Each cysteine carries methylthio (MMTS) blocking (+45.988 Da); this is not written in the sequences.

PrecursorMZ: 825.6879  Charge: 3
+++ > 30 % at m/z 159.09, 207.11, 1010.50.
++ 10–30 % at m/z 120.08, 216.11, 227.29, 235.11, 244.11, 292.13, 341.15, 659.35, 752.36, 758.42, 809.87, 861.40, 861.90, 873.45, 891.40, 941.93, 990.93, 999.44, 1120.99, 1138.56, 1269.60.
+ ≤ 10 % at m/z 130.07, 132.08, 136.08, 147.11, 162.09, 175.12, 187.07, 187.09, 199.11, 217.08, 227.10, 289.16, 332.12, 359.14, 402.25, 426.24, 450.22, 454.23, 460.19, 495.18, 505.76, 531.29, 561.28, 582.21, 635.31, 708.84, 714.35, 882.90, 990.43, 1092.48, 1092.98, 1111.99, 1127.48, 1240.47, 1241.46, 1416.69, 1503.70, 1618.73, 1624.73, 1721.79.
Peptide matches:
1. SFGWDTYDSFMQHDVQELNR [90%]
Mods: none | Error: -7.2 ppm | Intensity explained: 78% | Bonds covered: 18 of 19 | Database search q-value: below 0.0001 | Precursor neutral mass: 2474.042 Da | Residues whose order the peaks leave open: S1-F2
Peak labels: 120.08 is F immonium, 136.08 is Y immonium, 159.09 is W immonium, 175.12 is y1, 207.11 is a2, 216.11 is GW-28 internal, 217.08 is DT internal, 235.11 is b2, 244.11 is GW internal, 289.16 is y2, 292.13 is b3, 359.14 is GWD internal, 402.25 is y3, 460.19 is GWDT internal, 495.18 is DTYD internal, 505.76 is y8^2, 531.29 is y4, 561.28 is y9-17^2, 635.31 is y10^2, 659.35 is y5, 708.84 is y11^2, 752.36 is y12^2, 758.42 is y6, 809.87 is y13^2, 873.45 is y7, 891.40 is y14^2, 941.93 is y15^2, 990.43 is y16-18^2, 990.93 is y16-17^2, 999.44 is y16^2, 1010.50 is y8, 1092.48 is y17^2, 1092.98 is y17^2 iso1, 1111.99 is y18-18^2, 1120.99 is y18^2, 1138.56 is y9, 1269.60 is y10, 1503.70 is y12, 1618.73 is y13

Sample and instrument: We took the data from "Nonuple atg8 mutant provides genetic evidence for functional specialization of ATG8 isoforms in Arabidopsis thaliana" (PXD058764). Material from Arabidopsis thaliana was analysed. The sample: strain: Col-0; material: seedlings, 7-day-old; extract: streptavidin pull-down of biotinylated proteins, on-bead trypsin digest. Digestion of the proteins employed trypsin. Note that the data were acquired on Orbitrap Exploris 480 with HCD fragmentation.